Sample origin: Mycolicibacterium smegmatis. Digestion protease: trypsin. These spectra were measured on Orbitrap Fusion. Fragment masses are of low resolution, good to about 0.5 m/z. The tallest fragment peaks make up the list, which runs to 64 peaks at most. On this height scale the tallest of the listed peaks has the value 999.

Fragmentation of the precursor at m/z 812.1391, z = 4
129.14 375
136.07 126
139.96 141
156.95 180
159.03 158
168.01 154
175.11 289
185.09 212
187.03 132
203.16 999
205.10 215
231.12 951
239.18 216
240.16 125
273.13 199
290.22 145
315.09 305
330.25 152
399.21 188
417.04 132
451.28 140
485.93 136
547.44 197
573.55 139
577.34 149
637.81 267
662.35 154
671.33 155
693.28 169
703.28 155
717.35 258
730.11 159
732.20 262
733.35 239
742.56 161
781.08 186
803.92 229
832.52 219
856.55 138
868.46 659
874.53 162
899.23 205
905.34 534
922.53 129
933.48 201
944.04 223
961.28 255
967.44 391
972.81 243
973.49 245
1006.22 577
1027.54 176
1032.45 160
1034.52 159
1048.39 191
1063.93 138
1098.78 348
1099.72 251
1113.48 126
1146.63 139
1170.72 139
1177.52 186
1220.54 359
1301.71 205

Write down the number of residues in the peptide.
27 residues long.

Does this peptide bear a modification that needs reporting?
None.

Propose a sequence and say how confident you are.
TEVSVQYVDHNLLQTDEKNAEDHEYLR
Reliability: 99%
Close rivals: none close

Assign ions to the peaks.
Imm-Y: 136.07
y1+: 175.11
a2+: 203.16
b2+: 231.12
b3+: 330.25
b4-H2O+: 399.21
b4+ or y6++: 417.04
y3+: 451.28
y10++: 637.81
y5+: 717.35
y18+++: 742.56
y6+: 832.52
y21+++: 868.46
y14++: 874.53
y23+++: 944.04
y7+: 961.28
y25+++: 1006.22
y8+: 1032.45
b19-H2O++: 1098.78
y9+: 1146.63
y19++: 1170.72
y20++: 1220.54
y21++: 1301.71

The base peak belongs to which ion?
m/z 203.16 is due to a2+, that is, the first 2 residues (TE), charge 1+, minus CO.

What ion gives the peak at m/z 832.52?
The peak at m/z 832.52 is assigned to y6+, which represents the last 6 residues (DHEYLR), charge 1+.

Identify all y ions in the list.
y1, y3, y5, y6, y7, y8, y9, y10, y14, y18, y19, y20, y21, y23 and y25.